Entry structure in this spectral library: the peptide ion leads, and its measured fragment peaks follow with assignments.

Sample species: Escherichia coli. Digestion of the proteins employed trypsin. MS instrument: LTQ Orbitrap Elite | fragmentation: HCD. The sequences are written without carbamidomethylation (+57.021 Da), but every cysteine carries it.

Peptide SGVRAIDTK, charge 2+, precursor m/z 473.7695
mass:105.227 height:2
mass:106.751 height:2
mass:112.830 height:2
mass:129.102 height:19 ion:y1-H2O
mass:129.158 height:2
mass:130.087 height:10 ion:y1-NH3
mass:144.711 height:2
mass:147.113 height:17 ion:y1
mass:153.319 height:2
mass:208.266 height:2
mass:230.150 height:8 ion:y2-H2O
mass:248.161 height:70 ion:y2
mass:269.299 height:2
mass:278.996 height:2
mass:342.762 height:2
mass:345.007 height:2
mass:400.231 height:2 ion:b4
mass:429.091 height:4
mass:445.033 height:5
mass:445.120 height:11
mass:452.881 height:3
mass:464.768 height:5 ion:p-H2O++
mass:465.265 height:6 ion:p-H2O++ 13C
mass:529.710 height:2
mass:584.362 height:7
mass:627.402 height:5
mass:699.379 height:100 ion:b7
mass:737.230 height:2
mass:756.437 height:5
mass:800.438 height:9
mass:817.468 height:3
mass:867.478 height:3
mass:897.714 height:2
Conf.: 99%

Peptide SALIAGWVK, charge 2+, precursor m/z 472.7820
mass:129.102 height:5 ion:y1-H2O
mass:130.065 height:2
mass:130.085 height:4 ion:y1-NH3
mass:131.082 height:52 ion:a2
mass:144.081 height:1
mass:147.113 height:13 ion:y1
mass:157.133 height:4 ion:internal AL-CO
mass:159.076 height:44 ion:b2
mass:159.091 height:13 ion:imm. W
mass:185.127 height:4 ion:internal AL
mass:199.181 height:30 ion:internal LI-CO
mass:216.114 height:2 ion:internal GW-CO
mass:223.434 height:1
mass:227.140 height:10
mass:227.176 height:10 ion:internal LI
mass:228.171 height:3 ion:y2-H2O
mass:242.148 height:3 ion:internal IAG
mass:244.109 height:9 ion:internal GW
mass:246.182 height:22 ion:y2
mass:254.150 height:2 ion:b3-H2O
mass:272.161 height:39 ion:b3
mass:287.150 height:2
mass:297.154 height:3
mass:315.145 height:22 ion:internal AGW
mass:337.203 height:3 ion:y6++
mass:341.239 height:4
mass:383.899 height:2
mass:384.498 height:2
mass:385.240 height:2 ion:b4
mass:386.219 height:6
mass:400.235 height:9
mass:405.222 height:1
mass:409.944 height:1
mass:414.214 height:11 ion:internal AGWV
mass:428.230 height:9 ion:internal IAGW
mass:428.278 height:2
mass:432.262 height:8 ion:y3
mass:445.111 height:7
mass:470.052 height:1
mass:476.271 height:2
mass:489.269 height:24 ion:y4
mass:489.339 height:3
mass:499.290 height:4
mass:501.943 height:1
mass:513.299 height:3 ion:b6
mass:527.283 height:5
mass:541.295 height:5
mass:542.289 height:3
mass:560.300 height:100 ion:y5
mass:560.388 height:12
mass:570.889 height:2
mass:581.356 height:1
mass:599.808 height:3
mass:620.833 height:1
mass:673.373 height:66
mass:673.487 height:13
mass:704.544 height:2
mass:723.641 height:1
mass:725.665 height:2
mass:786.441 height:28
mass:786.589 height:7
mass:793.277 height:1
mass:793.756 height:1
mass:864.987 height:1
Conf.: 99%

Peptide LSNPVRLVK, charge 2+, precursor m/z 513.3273
mass:101.072 height:6
mass:103.040 height:3
mass:129.103 height:10 ion:y1-H2O
mass:130.087 height:13 ion:y1-NH3
mass:131.071 height:5
mass:133.087 height:12
mass:147.113 height:26 ion:y1
mass:155.119 height:6
mass:173.129 height:30 ion:a2
mass:175.097 height:9
mass:177.113 height:5
mass:183.115 height:5 ion:b2-H2O
mass:192.367 height:3
mass:201.124 height:32 ion:b2
mass:202.084 height:9
mass:220.127 height:6
mass:246.183 height:7 ion:y2
mass:289.125 height:3
mass:297.157 height:10 ion:b3-H2O
mass:315.165 height:5 ion:b3
mass:333.115 height:5
mass:334.198 height:5 ion:b6++
mass:356.249 height:33 ion:y6++
mass:390.738 height:5 ion:b7++
mass:398.735 height:5
mass:404.756 height:14 ion:y7-NH3++
mass:413.270 height:38 ion:y7++
mass:421.159 height:5
mass:426.272 height:7
mass:444.277 height:34
mass:444.770 height:70
mass:445.116 height:8
mass:445.196 height:5
mass:445.232 height:33
mass:445.277 height:81
mass:448.272 height:5 ion:y8-NH3++
mass:456.787 height:31 ion:y8++
mass:462.266 height:4
mass:465.191 height:4
mass:470.256 height:5
mass:504.806 height:6 ion:p-NH3++
mass:515.358 height:6 ion:y4
mass:518.485 height:3
mass:565.366 height:6
mass:566.378 height:3
mass:583.391 height:11
mass:693.450 height:5
mass:694.439 height:6
mass:711.458 height:100
mass:711.586 height:13
mass:752.439 height:5
mass:766.417 height:5
mass:780.435 height:7
mass:808.464 height:6
mass:825.485 height:34
mass:825.644 height:7
mass:851.499 height:8
mass:879.488 height:12
mass:894.502 height:5
mass:895.484 height:6
mass:912.505 height:40
mass:912.684 height:10
mass:920.203 height:3
mass:923.469 height:7
Conf.: 99%